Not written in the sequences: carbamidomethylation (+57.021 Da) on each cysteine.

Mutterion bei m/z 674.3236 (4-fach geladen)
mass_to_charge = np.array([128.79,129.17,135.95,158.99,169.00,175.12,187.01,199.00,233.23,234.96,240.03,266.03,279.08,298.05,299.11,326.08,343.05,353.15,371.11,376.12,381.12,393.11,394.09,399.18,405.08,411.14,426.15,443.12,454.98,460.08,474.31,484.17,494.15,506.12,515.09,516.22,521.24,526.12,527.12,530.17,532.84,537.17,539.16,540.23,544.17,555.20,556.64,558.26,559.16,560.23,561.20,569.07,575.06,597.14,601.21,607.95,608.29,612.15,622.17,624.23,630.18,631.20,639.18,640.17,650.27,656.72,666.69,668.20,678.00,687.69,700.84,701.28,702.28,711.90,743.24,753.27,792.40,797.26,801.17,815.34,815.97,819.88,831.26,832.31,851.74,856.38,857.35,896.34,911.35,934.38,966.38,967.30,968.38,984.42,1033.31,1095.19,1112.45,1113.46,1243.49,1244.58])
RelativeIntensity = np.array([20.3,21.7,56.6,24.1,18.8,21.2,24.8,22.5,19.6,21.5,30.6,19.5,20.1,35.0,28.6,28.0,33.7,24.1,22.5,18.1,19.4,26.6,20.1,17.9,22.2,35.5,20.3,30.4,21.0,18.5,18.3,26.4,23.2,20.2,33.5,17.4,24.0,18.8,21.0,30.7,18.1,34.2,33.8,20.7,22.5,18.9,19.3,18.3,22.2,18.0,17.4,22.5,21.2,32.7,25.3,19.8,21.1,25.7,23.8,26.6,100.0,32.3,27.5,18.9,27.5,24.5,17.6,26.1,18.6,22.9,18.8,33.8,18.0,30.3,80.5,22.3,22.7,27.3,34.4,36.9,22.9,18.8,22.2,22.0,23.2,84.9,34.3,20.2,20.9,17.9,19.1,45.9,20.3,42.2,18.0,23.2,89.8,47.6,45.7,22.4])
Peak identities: y_4 (515.09), y_5 +D (630.18), y_6 +I (743.24), y_7 +L (856.38), y_8 +Q (984.42), y_10 +GA (1112.45), y_11 +M (1243.49), y_11^2 (622.17), y_12^2 +M (687.69), y_14^2 +NL (801.17), b_4 (426.15), b_5 +E (555.20), b_6 +L (668.20), b_7 +F (815.34), y_2-H2O (266.03), y_5-H2O (612.15), y_8-H2O (966.38), b_2-H2O (240.03), b_5-H2O (537.17), b_6-H2O (650.27), Y immonium (135.95), y_5 13C (631.20), y_7 13C (857.35), y_10 13C (1113.46), y_11 13C (1244.58)
Peptide: EKPAELFYDNLMMGAQLIDCAHK (confident, 99%)
Modified residues: only the fixed ones
Chemical formula: C118H184N30O36S3
Theoretical neutral mass: 2693.2652 Da
Precursor mass error: +0.0 ppm
Intensity explained: 37%
Bond coverage: 13 of 22
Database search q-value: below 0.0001
Protein match: GDP-L-fucose synthase (fcl, Q118X7)
Measured neutral mass: 2693.265 Da
Order taken from the database: E1-A4, Y8-D9, N10-L11, G14-A15, C20-K23

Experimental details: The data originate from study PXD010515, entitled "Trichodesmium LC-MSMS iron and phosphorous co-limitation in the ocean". Organism of origin: Trichodesmium erythraeum IMS101. Sample details: strain: IMS101. Proteolysis was carried out with trypsin. Acquisition instrument: Orbitrap Fusion. Fragment tolerance: 0.5 m/z.